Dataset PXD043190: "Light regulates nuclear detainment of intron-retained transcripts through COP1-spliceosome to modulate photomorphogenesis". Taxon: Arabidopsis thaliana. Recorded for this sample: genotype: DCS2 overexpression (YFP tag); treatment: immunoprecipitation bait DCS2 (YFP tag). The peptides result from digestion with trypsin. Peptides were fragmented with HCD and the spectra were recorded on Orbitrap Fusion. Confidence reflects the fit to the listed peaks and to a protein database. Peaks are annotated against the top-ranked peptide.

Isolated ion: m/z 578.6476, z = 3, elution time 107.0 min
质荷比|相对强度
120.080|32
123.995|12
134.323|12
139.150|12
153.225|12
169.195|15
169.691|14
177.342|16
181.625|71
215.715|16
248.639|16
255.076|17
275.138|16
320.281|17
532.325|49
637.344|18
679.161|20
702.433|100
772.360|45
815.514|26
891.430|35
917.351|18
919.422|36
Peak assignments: 702.433: y6 | 532.325: y4 | 772.360: b7 | 919.422: b8 | 891.430: a8 | 120.080: imm. F | 815.514: y7
Peptide candidates:
1. SREEVGNFLGLPIFR (confidence 90%)
Modified residues: none | Calculated monoisotopic mass: 1732.9261 Da | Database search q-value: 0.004 | Neutral mass: 1732.921 Da